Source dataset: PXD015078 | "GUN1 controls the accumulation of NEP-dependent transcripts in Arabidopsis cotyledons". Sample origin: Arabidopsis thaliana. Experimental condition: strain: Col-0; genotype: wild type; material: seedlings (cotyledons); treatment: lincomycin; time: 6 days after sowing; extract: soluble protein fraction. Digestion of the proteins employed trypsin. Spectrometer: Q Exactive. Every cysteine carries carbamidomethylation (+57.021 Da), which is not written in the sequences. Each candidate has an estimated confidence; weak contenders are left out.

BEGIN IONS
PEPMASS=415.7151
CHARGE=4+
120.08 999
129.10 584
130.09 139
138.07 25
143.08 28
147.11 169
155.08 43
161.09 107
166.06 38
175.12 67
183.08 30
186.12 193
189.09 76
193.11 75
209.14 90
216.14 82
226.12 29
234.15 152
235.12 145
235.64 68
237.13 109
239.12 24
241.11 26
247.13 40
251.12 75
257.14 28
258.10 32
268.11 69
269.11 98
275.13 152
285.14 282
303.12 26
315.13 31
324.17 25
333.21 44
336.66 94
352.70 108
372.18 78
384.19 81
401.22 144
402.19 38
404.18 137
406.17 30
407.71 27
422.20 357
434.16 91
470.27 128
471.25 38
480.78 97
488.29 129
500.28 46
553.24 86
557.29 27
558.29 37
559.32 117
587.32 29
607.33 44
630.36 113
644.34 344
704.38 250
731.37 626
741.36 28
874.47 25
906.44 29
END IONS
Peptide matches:
1) FHHMFAGKPHHVSK (99%)
Modified residues: none
Theoretical neutral mass: 1658.8252 Da
Precursor mass error: +3.6 ppm
Intensity explained: 63%
Bonds covered: 10 of 13
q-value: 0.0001
Assigned peaks: 120.08 (imm(F)); 129.10 (y1-H2O); 130.09 (y1-NH3); 147.11 (y1); 186.12 (int. GK); 209.14 (int. HV-CO); 216.14 (y2-H2O); 234.15 (y2); 235.12 (int. PH); 235.64 (y4 2+); 237.13 (int. HV); 241.11 (int. HM-CO); 247.13 (int. HH-CO); 257.14 (a2); 269.11 (int. HM); 275.13 (int. HH); 285.14 (b2); 324.17 (int. HVS); 333.21 (y3); 352.70 (y6 2+); 372.18 (int. PHH); 404.18 (b3-H2O); 406.17 (int. HHM); 422.20 (b3); 470.27 (y4); 480.78 (y9 2+); 553.24 (b4); 607.33 (y5); 704.38 (y6)